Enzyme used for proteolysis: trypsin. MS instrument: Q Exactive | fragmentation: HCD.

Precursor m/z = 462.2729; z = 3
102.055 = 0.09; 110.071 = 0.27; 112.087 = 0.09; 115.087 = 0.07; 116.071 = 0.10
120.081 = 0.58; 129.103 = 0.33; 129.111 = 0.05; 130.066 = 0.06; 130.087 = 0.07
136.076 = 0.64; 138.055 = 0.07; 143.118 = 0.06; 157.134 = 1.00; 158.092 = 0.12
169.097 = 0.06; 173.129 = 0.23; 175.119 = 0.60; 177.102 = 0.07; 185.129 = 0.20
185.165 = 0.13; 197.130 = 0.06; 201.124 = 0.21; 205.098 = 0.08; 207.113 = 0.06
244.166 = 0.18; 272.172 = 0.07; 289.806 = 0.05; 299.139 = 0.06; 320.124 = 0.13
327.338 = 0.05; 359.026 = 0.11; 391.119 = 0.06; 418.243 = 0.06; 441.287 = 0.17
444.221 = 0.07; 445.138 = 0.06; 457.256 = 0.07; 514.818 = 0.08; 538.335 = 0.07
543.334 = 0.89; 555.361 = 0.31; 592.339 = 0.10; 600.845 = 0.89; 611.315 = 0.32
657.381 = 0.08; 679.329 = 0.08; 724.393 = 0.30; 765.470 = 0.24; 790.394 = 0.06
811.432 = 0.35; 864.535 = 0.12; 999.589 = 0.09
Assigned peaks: 175.12 y_1, 555.36 y_5, 441.29 y_8²⁺, 514.82 y_9²⁺, 543.33 y_10²⁺, 600.85 y_11²⁺, 657.38 y_12²⁺, 185.13 b_2, 158.09 y_1-NH3, 538.34 y_5-NH3, 765.47 y_7-NH3, 864.54 y_8-NH3, 592.34 y_11-NH3²⁺, 157.13 a_2, 169.10 internal PA, 177.10 internal GF-CO, 205.10 internal GF, 320.12 internal DGF, 112.09 Imm-R-NH3, 120.08 Imm-F
Peptide matches: {"ALDGFVARPAVIR": 0.99}
Modifications: none; Theoretical neutral mass: 1383.7987 Da; Mass error: -1.3 ppm; Share of listed intensity explained: 56%; Backbone bonds with an ion: 7 of 12; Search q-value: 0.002; Precursor neutral mass: 1383.797 Da; Order not shown by the fragments: V6-R8, P9-I12